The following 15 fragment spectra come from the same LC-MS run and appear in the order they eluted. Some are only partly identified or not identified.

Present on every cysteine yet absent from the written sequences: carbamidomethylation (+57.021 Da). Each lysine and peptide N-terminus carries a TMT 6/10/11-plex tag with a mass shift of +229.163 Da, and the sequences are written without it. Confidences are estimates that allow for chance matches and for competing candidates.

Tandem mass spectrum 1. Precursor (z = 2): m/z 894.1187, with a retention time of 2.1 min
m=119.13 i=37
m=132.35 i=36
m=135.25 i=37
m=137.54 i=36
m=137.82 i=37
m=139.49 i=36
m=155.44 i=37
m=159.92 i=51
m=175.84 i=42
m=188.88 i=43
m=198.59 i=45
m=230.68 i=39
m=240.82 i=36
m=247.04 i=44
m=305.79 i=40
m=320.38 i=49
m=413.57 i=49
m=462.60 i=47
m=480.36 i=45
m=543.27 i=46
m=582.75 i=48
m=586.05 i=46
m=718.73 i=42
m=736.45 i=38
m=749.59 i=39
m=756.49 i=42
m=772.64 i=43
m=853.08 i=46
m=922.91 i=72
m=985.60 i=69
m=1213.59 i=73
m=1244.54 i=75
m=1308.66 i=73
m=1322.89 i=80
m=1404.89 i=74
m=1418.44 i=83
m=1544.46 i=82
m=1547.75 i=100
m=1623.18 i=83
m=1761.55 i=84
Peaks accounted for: nothing assigned
Peptide: unknown

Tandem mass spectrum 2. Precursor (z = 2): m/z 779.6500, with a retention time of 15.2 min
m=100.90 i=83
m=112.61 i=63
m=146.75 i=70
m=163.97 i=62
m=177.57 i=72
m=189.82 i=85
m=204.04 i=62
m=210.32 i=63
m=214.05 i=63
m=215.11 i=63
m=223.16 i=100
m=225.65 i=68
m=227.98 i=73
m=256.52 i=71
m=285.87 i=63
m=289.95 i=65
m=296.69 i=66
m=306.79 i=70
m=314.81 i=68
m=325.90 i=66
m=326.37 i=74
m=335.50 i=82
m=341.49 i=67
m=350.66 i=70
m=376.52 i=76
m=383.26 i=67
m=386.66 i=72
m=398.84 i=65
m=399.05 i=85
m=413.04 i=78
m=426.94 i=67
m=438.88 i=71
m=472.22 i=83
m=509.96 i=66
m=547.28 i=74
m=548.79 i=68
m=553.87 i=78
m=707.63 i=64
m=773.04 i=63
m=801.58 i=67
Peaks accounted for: nothing assigned
Peptide: unknown

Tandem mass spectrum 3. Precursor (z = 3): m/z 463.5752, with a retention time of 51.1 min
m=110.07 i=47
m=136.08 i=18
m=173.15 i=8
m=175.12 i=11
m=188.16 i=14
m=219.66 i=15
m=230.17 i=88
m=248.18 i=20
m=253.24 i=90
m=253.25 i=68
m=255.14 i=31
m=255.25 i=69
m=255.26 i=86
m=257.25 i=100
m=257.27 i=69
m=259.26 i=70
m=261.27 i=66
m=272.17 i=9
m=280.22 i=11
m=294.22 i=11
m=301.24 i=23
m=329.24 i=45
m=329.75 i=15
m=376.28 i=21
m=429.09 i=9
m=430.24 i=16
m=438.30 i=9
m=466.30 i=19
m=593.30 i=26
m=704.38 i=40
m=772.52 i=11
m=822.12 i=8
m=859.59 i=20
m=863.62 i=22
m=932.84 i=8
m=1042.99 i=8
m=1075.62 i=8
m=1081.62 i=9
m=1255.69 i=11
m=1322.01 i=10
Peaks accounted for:
110.07  imm. H
136.08  imm. Y
175.12  y1
230.17  intact tag
255.14  y2-17
272.17  y2
301.24  a1
329.24  b1
430.24  y4
438.30  a2
466.30  b2
593.30  y5
Peptide: VHTNDYSAPR
Probability correct: 90%

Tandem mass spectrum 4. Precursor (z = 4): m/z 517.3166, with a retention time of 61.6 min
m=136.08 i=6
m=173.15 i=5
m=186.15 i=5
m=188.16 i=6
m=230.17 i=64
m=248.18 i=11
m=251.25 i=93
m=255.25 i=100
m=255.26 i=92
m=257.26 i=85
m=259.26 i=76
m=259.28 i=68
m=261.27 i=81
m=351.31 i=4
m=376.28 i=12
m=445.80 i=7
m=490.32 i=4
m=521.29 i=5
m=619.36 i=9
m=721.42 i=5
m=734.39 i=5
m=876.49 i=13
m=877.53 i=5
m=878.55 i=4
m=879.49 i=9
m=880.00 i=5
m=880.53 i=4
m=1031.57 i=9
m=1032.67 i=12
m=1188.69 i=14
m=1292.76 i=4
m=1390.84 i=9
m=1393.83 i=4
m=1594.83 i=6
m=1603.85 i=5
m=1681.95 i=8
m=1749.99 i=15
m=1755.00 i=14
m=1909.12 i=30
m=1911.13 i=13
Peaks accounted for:
136.08  imm. Y
230.17  intact tag
376.28  y1
490.32  y2
521.29  b3
619.36  y3
734.39  y4
878.55  b4
Peptide: YGAKPKDENK
Probability correct: 90%

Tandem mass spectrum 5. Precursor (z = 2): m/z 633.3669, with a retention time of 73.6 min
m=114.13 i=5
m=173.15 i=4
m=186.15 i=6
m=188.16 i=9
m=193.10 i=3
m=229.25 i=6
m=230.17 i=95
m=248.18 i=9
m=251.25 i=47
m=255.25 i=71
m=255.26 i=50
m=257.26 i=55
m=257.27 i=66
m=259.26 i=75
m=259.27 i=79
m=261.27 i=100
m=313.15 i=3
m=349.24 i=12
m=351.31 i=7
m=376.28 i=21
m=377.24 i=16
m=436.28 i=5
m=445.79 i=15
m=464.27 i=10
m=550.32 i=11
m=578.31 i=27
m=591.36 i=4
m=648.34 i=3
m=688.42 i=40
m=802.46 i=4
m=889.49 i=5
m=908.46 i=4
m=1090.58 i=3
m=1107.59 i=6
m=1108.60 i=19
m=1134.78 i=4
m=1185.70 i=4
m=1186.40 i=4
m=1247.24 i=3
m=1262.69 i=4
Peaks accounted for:
230.17  intact tag
349.24  a1
376.28  y1
377.24  b1
436.28  a2
464.27  b2
550.32  a3
578.31  b3
591.36  y3
688.42  y4
802.46  y5
889.49  y6
Peptide: FSNPNTK
Probability correct: 70%

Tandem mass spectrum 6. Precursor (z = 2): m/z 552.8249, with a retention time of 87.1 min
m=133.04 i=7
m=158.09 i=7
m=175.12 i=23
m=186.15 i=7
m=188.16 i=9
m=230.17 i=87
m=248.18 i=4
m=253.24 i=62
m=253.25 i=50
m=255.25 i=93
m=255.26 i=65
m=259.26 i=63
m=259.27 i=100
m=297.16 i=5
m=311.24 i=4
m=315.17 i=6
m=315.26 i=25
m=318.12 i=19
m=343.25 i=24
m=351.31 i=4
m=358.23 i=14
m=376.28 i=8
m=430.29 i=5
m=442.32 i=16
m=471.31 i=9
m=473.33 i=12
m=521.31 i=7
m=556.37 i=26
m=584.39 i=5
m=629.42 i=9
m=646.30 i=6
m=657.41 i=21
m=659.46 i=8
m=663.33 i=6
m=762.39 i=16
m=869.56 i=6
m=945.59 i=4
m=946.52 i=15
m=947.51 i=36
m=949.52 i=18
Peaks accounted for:
133.04  imm. C(cam)
158.09  y1-17
175.12  y1
230.17  intact tag
297.16  VNT-18 internal
315.17  VNT internal
315.26  a1
318.12  y2-17
343.25  b1
442.32  b2
556.37  b3
629.42  a4
646.30  y5-17
657.41  b4
663.33  y5
762.39  y6
Peptide: IVNTLCR
Probability correct: 85%

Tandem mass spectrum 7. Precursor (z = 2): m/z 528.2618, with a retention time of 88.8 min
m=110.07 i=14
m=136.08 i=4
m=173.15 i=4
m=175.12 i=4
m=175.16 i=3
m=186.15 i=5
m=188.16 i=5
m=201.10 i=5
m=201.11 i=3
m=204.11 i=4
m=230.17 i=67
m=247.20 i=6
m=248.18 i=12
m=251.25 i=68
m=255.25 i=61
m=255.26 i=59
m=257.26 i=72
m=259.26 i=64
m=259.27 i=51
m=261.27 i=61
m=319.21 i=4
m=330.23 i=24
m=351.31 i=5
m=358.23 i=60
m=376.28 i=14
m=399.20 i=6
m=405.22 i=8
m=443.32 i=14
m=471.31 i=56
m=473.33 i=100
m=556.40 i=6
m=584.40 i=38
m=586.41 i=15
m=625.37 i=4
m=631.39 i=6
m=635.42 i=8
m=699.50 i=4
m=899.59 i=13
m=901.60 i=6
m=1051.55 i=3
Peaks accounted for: nothing assigned
Peptide: unassigned

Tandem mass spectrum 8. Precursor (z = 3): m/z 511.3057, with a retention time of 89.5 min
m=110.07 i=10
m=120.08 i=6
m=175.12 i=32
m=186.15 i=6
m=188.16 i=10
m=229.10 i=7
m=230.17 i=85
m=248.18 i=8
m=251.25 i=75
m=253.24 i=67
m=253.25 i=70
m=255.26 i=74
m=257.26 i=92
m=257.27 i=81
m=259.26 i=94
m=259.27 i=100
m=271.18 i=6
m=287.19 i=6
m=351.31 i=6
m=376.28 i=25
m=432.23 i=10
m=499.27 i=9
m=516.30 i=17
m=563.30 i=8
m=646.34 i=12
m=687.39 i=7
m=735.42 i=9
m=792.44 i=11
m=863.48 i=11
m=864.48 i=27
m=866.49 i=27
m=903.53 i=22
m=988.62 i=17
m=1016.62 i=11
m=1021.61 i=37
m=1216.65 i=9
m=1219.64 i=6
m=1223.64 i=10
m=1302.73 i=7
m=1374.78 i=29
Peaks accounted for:
175.12  y1
230.17  intact tag
271.18  y2-17
432.23  b2
499.27  y4-17
516.30  y4
903.53  b4
988.62  a5
1016.62  b5
Peptide: SDNKIPMIR
Probability correct: 75%

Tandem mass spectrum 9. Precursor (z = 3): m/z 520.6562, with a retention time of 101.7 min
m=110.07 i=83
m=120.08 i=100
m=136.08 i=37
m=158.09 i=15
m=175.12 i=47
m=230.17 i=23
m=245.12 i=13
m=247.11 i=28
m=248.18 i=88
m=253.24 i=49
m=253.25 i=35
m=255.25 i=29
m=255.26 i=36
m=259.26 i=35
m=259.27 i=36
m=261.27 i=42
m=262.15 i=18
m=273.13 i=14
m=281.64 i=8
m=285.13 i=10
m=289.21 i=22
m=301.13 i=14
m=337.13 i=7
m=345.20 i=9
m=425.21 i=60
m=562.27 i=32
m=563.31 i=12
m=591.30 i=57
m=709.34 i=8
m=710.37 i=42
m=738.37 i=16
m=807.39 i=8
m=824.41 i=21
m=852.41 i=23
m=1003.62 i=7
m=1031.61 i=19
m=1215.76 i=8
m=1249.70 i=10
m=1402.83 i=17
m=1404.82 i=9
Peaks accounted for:
158.09  y1-17
175.12  y1
230.17  intact tag
345.20  b1
1003.62  a5
1031.61  b5
1215.76  y8
Peptide: DTKEVIQLR
Probability correct: 45%

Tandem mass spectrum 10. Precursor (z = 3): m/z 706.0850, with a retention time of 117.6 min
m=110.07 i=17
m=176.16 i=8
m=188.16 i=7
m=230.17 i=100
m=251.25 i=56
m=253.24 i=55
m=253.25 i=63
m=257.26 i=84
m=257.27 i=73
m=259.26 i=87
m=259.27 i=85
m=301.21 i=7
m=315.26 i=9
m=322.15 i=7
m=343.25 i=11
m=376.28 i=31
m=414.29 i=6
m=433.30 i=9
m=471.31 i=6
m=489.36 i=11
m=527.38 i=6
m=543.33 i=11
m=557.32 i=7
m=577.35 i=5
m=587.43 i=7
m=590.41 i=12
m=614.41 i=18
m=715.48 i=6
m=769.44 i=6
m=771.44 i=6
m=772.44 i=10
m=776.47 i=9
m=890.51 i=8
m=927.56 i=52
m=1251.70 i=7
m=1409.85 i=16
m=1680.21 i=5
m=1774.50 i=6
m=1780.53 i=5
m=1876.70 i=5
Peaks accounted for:
230.17  intact tag
376.28  y1
489.36  y2
557.32  b5^2+
587.43  b1
590.41  y3
715.48  b2
776.47  y5
890.51  y6
927.56  b4
Peptide: KQPDWLNADTLK
Probability correct: 99%

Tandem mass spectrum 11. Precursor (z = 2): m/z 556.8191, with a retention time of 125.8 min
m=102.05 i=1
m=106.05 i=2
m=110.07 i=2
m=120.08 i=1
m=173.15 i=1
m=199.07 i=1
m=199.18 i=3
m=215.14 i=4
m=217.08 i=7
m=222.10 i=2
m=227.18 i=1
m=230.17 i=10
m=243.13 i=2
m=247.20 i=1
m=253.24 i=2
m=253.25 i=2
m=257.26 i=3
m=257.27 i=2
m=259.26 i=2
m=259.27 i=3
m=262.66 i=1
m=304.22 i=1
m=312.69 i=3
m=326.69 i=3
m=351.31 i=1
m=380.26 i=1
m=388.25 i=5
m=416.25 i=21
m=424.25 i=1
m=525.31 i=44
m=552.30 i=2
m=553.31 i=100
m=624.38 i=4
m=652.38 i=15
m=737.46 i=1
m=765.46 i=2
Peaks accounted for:
102.05  imm. E
106.05  y1
110.07  imm. H
199.18  LL-28 internal
215.14  LE-28 internal
217.08  y2-18
227.18  LL internal
230.17  intact tag
243.13  LE internal
388.25  a1
416.25  b1
525.31  a2
553.31  b2
624.38  a3
652.38  b3
737.46  a4
765.46  b4
Peptide: WHVLLES
Probability correct: 45%

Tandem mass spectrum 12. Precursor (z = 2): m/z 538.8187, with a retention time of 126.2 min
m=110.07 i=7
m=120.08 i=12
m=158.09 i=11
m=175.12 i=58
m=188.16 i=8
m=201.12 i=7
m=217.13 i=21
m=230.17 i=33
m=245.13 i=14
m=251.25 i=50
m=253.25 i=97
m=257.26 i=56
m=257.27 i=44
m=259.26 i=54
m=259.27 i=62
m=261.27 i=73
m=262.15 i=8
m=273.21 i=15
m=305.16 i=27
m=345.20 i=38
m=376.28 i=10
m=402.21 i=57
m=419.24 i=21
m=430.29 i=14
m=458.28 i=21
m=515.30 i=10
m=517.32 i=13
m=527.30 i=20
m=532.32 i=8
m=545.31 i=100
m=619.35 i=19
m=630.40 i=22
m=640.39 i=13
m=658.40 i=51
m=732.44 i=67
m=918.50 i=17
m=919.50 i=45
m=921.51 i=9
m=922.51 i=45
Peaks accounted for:
120.08  imm. F
158.09  y1-17
175.12  y1
201.12  IS internal
217.13  PF-28 internal
230.17  intact tag
245.13  PF internal
305.16  y2-17
345.20  b1
402.21  y3-17
419.24  y3
430.29  a2
458.28  b2
515.30  y4-17
517.32  a3
527.30  b3-18
532.32  y4
545.31  b3
619.35  y5
630.40  a4
640.39  b4-18
658.40  b4
732.44  y6
Peptide: DISLPFR
Probability correct: 85%

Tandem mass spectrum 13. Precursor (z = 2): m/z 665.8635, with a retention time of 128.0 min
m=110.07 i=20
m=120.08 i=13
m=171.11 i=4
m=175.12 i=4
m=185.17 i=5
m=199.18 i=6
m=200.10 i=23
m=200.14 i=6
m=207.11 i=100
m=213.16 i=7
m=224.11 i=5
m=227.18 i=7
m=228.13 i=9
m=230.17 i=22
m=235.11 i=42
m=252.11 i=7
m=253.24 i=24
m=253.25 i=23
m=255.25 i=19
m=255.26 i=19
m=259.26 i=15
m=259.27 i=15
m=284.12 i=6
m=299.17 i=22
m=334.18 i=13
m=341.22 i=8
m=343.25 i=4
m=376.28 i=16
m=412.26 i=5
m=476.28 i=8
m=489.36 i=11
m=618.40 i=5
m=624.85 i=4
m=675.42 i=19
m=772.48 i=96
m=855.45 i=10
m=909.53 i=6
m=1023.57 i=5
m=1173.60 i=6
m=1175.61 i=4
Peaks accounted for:
120.08  imm. F
175.12  y1
230.17  intact tag
343.25  b1
476.28  y4
855.45  b5
Peptide: LYSFDISTR
Probability correct: 50%

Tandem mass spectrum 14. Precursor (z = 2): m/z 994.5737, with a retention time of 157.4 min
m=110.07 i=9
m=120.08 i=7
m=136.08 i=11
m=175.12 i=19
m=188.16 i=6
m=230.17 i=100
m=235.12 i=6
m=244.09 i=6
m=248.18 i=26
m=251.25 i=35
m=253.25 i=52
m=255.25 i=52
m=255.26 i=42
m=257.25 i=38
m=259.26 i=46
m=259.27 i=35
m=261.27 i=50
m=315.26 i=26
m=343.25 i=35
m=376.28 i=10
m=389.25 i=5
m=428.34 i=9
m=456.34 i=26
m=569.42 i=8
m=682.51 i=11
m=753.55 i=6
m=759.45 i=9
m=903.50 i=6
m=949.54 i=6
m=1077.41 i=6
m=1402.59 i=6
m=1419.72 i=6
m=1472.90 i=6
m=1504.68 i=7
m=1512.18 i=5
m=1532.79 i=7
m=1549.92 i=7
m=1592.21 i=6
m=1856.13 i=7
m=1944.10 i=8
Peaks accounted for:
136.08  imm. Y
175.12  y1
230.17  intact tag
315.26  a1
343.25  b1
428.34  a2
456.34  b2
569.42  b3
682.51  b4
753.55  b5
1419.72  y12
Peptide: LILLANGENIQYIER
Probability correct: 90%

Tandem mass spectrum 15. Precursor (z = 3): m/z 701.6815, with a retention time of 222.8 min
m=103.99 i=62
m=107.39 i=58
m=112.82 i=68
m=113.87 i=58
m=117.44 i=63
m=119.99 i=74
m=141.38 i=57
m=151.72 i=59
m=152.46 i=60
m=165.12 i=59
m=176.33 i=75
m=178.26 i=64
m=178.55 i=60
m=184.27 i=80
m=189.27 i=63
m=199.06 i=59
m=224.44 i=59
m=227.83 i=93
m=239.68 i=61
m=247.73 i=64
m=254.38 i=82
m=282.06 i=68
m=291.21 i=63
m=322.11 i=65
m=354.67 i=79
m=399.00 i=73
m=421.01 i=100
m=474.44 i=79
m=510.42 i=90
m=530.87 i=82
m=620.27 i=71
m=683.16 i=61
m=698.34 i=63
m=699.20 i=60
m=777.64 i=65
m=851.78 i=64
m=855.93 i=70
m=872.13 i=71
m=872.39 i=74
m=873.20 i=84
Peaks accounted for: nothing assigned
Peptide: unidentified

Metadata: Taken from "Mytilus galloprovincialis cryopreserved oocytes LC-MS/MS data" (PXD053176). The sample analysed here came from Mytilus galloprovincialis. Protein extraction, acetone precipitation, TCEP reduction, iodoacetamide alkylation, trypsin digestion, TMT10plex labelling, multiplexing and pre-fractionation into 8 fractions; LC-ESI-MS/MS on an LTQ Orbitrap Elite. Conditions of this sample: material: oocytes; multiplexed conditions: seawater control, DMSO 1.5 M, ethylene glycol 1.5 M, each cryoprotectant with flash freezing or monitored slow freezing; fraction: 6. The enzyme used for digestion was trypsin. What were the spectra measured on? LTQ Orbitrap Elite.